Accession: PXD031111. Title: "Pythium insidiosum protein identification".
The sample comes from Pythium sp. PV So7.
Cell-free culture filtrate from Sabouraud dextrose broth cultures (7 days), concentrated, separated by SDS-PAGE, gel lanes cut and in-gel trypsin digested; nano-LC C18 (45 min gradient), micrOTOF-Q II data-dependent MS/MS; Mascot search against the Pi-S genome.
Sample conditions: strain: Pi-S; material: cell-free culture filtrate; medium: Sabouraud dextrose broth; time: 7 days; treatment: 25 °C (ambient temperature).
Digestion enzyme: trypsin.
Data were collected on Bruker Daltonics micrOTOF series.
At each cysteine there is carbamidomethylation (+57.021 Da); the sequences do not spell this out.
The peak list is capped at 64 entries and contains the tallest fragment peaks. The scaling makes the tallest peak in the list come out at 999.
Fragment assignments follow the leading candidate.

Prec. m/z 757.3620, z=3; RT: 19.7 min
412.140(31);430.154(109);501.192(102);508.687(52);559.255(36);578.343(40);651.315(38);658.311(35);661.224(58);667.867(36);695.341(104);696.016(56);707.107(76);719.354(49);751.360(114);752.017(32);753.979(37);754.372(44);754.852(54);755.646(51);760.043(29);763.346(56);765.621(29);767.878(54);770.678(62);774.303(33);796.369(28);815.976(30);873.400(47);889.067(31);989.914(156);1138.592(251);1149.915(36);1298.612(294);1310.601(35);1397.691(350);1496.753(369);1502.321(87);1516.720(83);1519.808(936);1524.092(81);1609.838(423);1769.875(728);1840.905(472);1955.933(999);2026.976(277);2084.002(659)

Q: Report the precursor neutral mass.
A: Mass (neutral) 2269.064 Da, computed as (m/z − 1.00728) × 3.

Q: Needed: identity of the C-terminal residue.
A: It is lysine (K).

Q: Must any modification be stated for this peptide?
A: No modification to report.

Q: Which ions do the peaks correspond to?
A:
mz,ion
412.140,b5-H2O
430.154,b5
501.192,b6
661.224,b7
751.360,prec-H2O+++
774.303,b8
1138.592,y9
1298.612,y10
1397.691,y11
1496.753,y12
1609.838,y13
1769.875,y14
1840.905,y15
1955.933,y16
2026.976,y17
2084.002,y18

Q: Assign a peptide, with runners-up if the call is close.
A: DAGADACLVVCPYYNKPTQK (confidence 99%)

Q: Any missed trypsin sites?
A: Count: 0.

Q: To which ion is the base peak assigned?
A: The peak at m/z 1955.933 comes from y16, that is, the last 16 residues (DACLVVCPYYNKPTQK), charge 1+.

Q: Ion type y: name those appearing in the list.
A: y9, y10, y11, y12, y13, y14, y15, y16, y17 and y18.

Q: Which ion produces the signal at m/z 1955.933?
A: The peak at m/z 1955.933 belongs to y16, i.e. the last 16 residues (DACLVVCPYYNKPTQK), charge 1+.